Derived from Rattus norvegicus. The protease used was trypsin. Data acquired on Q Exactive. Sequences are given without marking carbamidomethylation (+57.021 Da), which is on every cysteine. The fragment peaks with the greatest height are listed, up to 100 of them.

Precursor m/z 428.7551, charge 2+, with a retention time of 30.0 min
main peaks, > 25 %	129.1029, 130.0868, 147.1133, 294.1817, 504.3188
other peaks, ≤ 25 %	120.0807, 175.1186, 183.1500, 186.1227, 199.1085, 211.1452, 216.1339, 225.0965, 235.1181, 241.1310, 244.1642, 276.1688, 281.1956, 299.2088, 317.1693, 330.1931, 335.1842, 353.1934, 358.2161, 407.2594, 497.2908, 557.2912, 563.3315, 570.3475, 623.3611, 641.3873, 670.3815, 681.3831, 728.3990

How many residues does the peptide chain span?
It contains 7 residues.

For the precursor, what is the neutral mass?
First m/z − 1.00728, then × 2: 855.496 Da.

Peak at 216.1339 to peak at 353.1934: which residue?
It works out to 137.0595, which fits histidine (H) (residue mass 137.0589).

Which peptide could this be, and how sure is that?
KSHPLFK [very high]

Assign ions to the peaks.
y1-H2O = 129.1029, y4 = 504.3188, y1 = 147.1133, y2 = 294.1817, y1-NH3 = 130.0868, imm. F = 120.0807, internal-PL = 211.1452, internal-SH = 225.0965, internal-PLF = 358.2161, internal-HP = 235.1181, b3 = 353.1934, internal-PL-CO = 183.1500, b5 = 563.3315, b2 = 216.1339, b2-NH3 = 199.1085, y2-H2O = 276.1688, b3-H2O = 335.1842